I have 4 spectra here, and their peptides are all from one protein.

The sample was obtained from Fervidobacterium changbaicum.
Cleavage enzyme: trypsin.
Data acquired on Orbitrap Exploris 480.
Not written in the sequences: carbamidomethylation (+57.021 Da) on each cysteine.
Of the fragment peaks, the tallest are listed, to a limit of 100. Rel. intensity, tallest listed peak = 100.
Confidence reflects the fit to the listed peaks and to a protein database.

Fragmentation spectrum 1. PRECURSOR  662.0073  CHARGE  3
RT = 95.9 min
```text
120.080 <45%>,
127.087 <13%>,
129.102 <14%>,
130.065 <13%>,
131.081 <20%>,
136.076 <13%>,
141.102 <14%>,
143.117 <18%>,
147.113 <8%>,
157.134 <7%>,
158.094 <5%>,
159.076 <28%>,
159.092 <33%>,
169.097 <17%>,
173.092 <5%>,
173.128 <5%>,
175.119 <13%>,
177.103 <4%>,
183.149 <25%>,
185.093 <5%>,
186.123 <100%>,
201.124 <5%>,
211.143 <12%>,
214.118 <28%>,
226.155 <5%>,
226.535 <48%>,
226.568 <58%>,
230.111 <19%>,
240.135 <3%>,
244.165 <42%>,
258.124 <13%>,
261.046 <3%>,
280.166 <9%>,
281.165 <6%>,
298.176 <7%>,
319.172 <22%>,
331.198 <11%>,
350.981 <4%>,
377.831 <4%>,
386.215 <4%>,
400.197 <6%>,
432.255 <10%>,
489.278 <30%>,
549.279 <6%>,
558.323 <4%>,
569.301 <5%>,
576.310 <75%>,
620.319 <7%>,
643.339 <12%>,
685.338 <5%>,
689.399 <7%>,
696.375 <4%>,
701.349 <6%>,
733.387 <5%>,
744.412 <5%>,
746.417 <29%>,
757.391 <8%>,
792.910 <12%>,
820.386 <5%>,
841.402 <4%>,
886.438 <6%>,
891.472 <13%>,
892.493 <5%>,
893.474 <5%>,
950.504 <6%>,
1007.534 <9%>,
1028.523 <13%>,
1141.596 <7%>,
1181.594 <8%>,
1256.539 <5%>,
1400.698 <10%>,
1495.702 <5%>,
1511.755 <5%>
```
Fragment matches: [(147.11, "y1 +K"), (244.17, "y2 +P"), (331.20, "y3 +S"), (558.32, "y5 +NL"), (744.41, "y6 +W"), (891.47, "y7 +F"), (1028.52, "y8 +H"), (643.34, "y11++ +GSL"), (1400.70, "y12 +D"), (757.39, "y13++ +I"), (792.91, "y14++ +A"), (214.12, "b2 +NV"), (400.20, "b3 +W"), (129.10, "y1-H2O"), (226.16, "y2-H2O"), (186.12, "a2"), (280.17, "internal LSP-H2O"), (298.18, "internal LSP"), (120.08, "F immonium"), (159.09, "W immonium")]
Proposed sequence: NVWAIDGSLHFWNLSPK - 99%

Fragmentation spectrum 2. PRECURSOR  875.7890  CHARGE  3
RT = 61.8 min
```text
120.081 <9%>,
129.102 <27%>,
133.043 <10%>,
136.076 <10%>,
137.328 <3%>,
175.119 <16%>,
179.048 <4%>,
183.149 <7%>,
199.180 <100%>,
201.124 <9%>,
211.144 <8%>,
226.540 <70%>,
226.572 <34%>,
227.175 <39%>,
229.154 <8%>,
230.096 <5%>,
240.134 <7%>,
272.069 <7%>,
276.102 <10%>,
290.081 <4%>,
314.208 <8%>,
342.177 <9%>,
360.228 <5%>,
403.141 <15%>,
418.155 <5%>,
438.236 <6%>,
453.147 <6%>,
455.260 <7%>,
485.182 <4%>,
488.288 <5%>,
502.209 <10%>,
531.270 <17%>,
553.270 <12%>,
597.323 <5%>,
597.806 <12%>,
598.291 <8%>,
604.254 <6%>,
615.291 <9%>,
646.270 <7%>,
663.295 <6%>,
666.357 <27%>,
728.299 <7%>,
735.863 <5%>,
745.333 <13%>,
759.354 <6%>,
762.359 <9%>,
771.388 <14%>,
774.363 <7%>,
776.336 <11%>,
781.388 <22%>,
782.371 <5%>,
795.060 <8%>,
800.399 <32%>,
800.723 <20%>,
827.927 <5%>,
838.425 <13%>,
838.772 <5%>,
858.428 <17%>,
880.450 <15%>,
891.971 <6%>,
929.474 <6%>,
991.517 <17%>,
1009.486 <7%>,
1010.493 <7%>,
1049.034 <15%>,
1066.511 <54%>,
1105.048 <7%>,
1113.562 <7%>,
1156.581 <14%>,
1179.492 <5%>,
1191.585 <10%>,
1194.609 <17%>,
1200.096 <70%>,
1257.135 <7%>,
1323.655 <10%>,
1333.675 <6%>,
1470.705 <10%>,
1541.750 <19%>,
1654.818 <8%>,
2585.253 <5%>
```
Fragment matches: [(175.12, "y1 +R"), (553.27, "y4 +YSQ"), (666.36, "y5 +I"), (781.39, "y6 +D"), (880.45, "y7 +V"), (1009.49, "y8 +E"), (1066.51, "y9 +G"), (1194.61, "y10 +K"), (597.81, "y10++"), (1323.66, "y11 +E"), (1470.71, "y12 +F"), (735.86, "y12++"), (1541.75, "y13 +A"), (771.39, "y13++"), (1654.82, "y14 +L"), (827.93, "y14++"), (891.97, "y15++ +K"), (991.52, "y17++ +AQ"), (1049.03, "y18++ +D"), (1156.58, "y20++ +SQ"), (1200.10, "y21++ +S"), (800.40, "y21+++"), (227.18, "b2 +II"), (314.21, "b3 +S"), (1191.59, "y21-NH3++"), (199.18, "a2"), (201.12, "internal IS"), (418.16, "internal SSQD"), (120.08, "F immonium"), (136.08, "Y immonium"), (1010.49, "y8 M+1")]
Proposed sequence: IISSQDAQKLAFEKGEVDIYSQR - 99%

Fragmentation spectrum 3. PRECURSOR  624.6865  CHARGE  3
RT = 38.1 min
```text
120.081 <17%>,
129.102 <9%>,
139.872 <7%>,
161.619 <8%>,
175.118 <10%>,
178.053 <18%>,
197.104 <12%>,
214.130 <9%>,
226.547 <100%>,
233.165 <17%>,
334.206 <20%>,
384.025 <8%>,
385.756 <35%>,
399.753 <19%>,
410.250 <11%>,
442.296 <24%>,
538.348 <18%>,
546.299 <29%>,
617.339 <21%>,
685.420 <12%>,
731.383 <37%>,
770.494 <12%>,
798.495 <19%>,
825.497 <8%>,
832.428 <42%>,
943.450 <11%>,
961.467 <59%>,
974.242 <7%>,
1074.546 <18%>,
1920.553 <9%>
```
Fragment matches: [(175.12, "y1 +R"), (546.30, "y5"), (617.34, "y6 +A"), (731.38, "y7 +N"), (832.43, "y8 +T"), (961.47, "y9 +E"), (1074.55, "y10 +I"), (214.13, "b2 +GR"), (410.25, "b4 +PV"), (538.35, "b5 +K"), (685.42, "b6 +F"), (798.50, "b7 +I"), (399.75, "b7++"), (943.45, "y9-H2O"), (197.10, "b2-NH3"), (334.21, "b6-H2O++"), (120.08, "F immonium")]
Proposed sequence: GRPVKFIIETNAGNTVR - 99%

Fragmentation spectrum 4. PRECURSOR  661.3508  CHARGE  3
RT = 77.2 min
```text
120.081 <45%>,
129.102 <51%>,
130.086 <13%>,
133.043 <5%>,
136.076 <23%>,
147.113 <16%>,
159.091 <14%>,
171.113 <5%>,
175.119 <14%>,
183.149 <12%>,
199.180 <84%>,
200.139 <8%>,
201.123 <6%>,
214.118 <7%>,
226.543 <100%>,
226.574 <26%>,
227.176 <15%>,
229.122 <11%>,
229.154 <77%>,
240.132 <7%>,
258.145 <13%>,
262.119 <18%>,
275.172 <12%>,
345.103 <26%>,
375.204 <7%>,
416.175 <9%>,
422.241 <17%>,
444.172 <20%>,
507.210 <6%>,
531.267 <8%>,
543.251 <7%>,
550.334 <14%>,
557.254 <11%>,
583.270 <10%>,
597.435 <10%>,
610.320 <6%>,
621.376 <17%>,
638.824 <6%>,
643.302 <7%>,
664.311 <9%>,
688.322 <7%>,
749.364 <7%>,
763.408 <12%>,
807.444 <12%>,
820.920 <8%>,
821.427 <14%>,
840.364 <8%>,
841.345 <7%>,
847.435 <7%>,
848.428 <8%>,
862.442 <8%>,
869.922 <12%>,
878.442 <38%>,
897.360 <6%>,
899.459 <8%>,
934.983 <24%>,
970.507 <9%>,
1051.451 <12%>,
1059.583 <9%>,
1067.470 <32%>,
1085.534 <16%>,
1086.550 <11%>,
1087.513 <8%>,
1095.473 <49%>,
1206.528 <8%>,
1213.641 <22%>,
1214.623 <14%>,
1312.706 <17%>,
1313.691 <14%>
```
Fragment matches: [(147.11, "y1 +K"), (275.17, "y2 +Q"), (422.24, "y3 +F"), (550.33, "y4 +K"), (621.38, "y5 +A"), (807.44, "y6 +W"), (970.51, "y7 +Y"), (1085.53, "y8 +D"), (1213.64, "y9 +K"), (1312.71, "y10 +V"), (763.41, "y12++ +NV"), (820.92, "y13++ +D"), (878.44, "y14++ +D"), (934.98, "y15++ +L"), (227.18, "b2 +IL"), (129.10, "y1-H2O"), (130.09, "y1-NH3"), (258.15, "y2-NH3"), (869.92, "y14-NH3++"), (199.18, "a2"), (345.10, "internal DDN"), (444.17, "internal DDNV"), (120.08, "F immonium"), (136.08, "Y immonium"), (159.09, "W immonium"), (821.43, "y13++ M+1")]
Proposed sequence: ILDDNVVKDYWAKFQK - 99%

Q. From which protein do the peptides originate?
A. Peptide ABC transporter substrate-binding protein (CBS1_06675, A0ABX5QSF3).

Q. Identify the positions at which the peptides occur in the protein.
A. IISSQDAQKLAFEKGEVDIYSQR (254-276), GRPVKFIIETNAGNTVR (404-420), NVWAIDGSLHFWNLSPK (476-492), ILDDNVVKDYWAKFQK (521-536).

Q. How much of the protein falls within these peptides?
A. 13%, that is 73 of 582 residues.